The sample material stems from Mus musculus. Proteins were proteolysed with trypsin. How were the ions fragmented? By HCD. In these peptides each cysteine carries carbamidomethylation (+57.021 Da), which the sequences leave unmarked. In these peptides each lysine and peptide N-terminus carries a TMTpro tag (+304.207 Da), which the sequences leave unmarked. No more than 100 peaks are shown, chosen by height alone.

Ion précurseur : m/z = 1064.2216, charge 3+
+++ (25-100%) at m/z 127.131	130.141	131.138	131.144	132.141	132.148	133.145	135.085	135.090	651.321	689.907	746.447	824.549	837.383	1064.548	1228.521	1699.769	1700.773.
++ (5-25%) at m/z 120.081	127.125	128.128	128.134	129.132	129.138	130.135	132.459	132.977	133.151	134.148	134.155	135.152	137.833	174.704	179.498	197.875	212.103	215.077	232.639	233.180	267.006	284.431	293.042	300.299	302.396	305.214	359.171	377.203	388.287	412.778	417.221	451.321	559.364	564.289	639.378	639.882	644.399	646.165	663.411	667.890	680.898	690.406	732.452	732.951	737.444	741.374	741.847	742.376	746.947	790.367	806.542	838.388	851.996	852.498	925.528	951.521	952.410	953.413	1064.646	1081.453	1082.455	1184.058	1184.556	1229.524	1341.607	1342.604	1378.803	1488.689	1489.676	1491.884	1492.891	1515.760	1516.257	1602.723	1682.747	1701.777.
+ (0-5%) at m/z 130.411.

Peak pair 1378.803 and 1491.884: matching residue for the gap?
The gap comes to 113.081. The residue that fits is leucine or isoleucine (L/I), residue mass 113.084.

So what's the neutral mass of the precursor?
3189.643 Da, which is the difference m/z − 1.00728 multiplied by 3.

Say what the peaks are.
y15 at 1699.77 | reporter ion at 132.14 | reporter ion at 133.15 | y15 isotope at 1700.77 | y8 at 837.38 | reporter ion at 132.15 | b8^2 at 746.45 | y11 at 1228.52 | b7^2 at 689.91 | b2 at 824.55 | reporter ion at 131.14 | reporter ion at 130.14 | reporter ion at 131.14 | reporter ion at 127.13 | y6 at 651.32 | reporter ion at 129.13 | y9 at 952.41 | y8 isotope at 838.39 | b8 at 1491.88 | y12 at 1341.61 | y11 isotope at 1229.52 | internal-PNF at 359.17 | y10 at 1081.45 | reporter ion at 130.14 | b8^2 isotope at 746.95 | internal-PN at 212.10 | reporter ion at 129.14 | reporter ion at 128.13 | reporter ion at 127.13 | reporter ion at 135.15 | reporter ion at 128.13 | reporter ion at 134.15 | b10^2 isotope at 852.50 | y12 isotope at 1342.60 | reporter ion at 134.16 | b7^2 isotope at 690.41 | reporter ion at 133.15 | y14 at 1602.72 | b5^2 at 559.36 | y15 2nd isotope at 1701.78 | y21^2 isotope at 1184.56 | y9 isotope at 953.41 | y21^2 at 1184.06 | b6^2 at 639.38 | y15-17 at 1682.75 | b2^2 at 412.78 | immonium F at 120.08 | y5 at 564.29 | b10^2 at 852.00 | y10 isotope at 1082.46 | tag ion at 305.21 | y13 at 1488.69 | b11^2 at 925.53 | b8-18^2 at 737.44 | b6^2 isotope at 639.88 | y4 at 417.22 | b2-18 at 806.54 | b8 isotope at 1492.89 | b7 at 1378.80 | b7-18^2 at 680.90

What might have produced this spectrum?
SKPPVCTLPNFLFEDGESFGQGR
Estimated probability: 0.99

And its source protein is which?
TBC domain-containing protein kinase-like protein (Tbck, Q8BM85), residues 348 to 370.

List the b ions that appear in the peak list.
b2, b5, b6, b7, b8, b10 and b11.